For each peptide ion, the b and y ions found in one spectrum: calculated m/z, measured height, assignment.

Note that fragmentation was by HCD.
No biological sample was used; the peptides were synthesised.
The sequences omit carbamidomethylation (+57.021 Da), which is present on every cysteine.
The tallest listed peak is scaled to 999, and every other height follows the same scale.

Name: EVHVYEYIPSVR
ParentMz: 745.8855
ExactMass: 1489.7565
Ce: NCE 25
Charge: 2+
peaks:
  175.119: 43  # y1
  229.118: 8  # b2
  361.219: 12  # y3
  366.177: 585  # b3
  458.272: 358  # y4
  465.246: 462  # b4
  571.356: 132  # y5
  628.309: 125  # b5
  631.830: 854  # y10^2
  681.364: 116  # y11^2
  734.420: 195  # y6
  757.352: 126  # b6
  863.462: 301  # y7
  920.415: 92  # b7
  1026.526: 999  # y8
  1033.499: 134  # b8
  1125.594: 372  # y9
  1262.653: 30  # y10

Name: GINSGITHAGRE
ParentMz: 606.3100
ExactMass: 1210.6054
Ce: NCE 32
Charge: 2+
peaks:
  148.060: 51  # y1
  171.113: 183  # b2
  285.156: 165  # b3
  304.162: 20  # y2
  335.667: 71  # y6^2
  361.183: 201  # y3
  372.188: 67  # b4
  392.209: 27  # y7^2
  420.720: 123  # y8^2
  429.209: 88  # b5
  432.220: 274  # y4
  464.236: 213  # y9^2
  521.257: 536  # y10^2
  532.783: 31  # b11^2
  542.293: 68  # b6
  569.279: 384  # y5
  577.799: 47  # y11^2
  643.341: 31  # b7
  670.327: 999  # y6
  780.400: 51  # b8
  783.411: 183  # y7
  840.432: 504  # y8
  851.437: 26  # b9
  927.464: 424  # y9
  1041.507: 456  # y10

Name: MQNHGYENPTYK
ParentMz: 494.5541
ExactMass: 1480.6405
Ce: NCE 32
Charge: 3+
peaks:
  147.113: 460  # y1
  254.642: 310  # y4^2
  256.108: 98  # b4^2
  260.106: 135  # b2
  284.618: 39  # b5^2
  310.176: 648  # y2
  374.149: 41  # b3
  411.224: 262  # y3
  430.671: 31  # b7^2
  487.693: 75  # b8^2
  508.277: 999  # y4
  511.208: 40  # b4
  536.219: 24  # b9^2
  554.757: 342  # y9^2
  568.230: 142  # b5
  611.778: 234  # y10^2
  622.320: 375  # y5
  675.807: 160  # y11^2
  731.293: 170  # b6
  751.362: 260  # y6
  860.336: 208  # b7
  914.425: 149  # y7
  971.447: 442  # y8
  974.378: 199  # b8
  1108.506: 121  # y9

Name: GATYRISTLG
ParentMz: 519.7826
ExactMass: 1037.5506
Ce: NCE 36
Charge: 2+
peaks:
  129.066: 199  # b2
  189.123: 499  # y2
  230.114: 118  # b3
  275.143: 11  # b5^2
  290.171: 25  # y3
  331.685: 13  # b6^2
  393.177: 15  # b4
  549.278: 491  # b5
  646.388: 210  # y6
  662.362: 142  # b6
  749.394: 316  # b7
  809.452: 400  # y7
  850.442: 999  # b8
  910.499: 523  # y8
  963.526: 19  # b9

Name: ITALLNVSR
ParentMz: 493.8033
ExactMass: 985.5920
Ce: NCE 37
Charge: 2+
peaks:
  175.119: 999  # y1
  215.139: 206  # b2
  262.151: 153  # y2
  286.176: 123  # b3
  361.219: 122  # y3
  399.260: 41  # b4
  475.262: 360  # y4
  588.346: 505  # y5
  701.430: 353  # y6
  772.468: 905  # y7
  873.515: 607  # y8

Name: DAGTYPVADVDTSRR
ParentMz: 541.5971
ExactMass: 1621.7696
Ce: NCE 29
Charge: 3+
peaks:
  175.119: 133  # y1
  187.071: 175  # b2
  244.093: 92  # b3
  345.140: 89  # b4
  367.201: 64  # y6^2
  509.767: 70  # y9^2
  519.300: 47  # y4
  558.294: 999  # y10^2
  639.826: 394  # y11^2
  690.349: 271  # y12^2
  718.860: 837  # y13^2
  754.379: 111  # y14^2

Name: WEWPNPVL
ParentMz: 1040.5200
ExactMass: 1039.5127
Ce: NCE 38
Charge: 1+
peaks:
  132.102: 15  # y1
  231.170: 195  # y2
  316.129: 713  # b2
  328.223: 999  # y3
  442.266: 79  # y4
  502.208: 103  # b3
  539.319: 109  # y5
  599.261: 51  # b4
  725.398: 20  # y6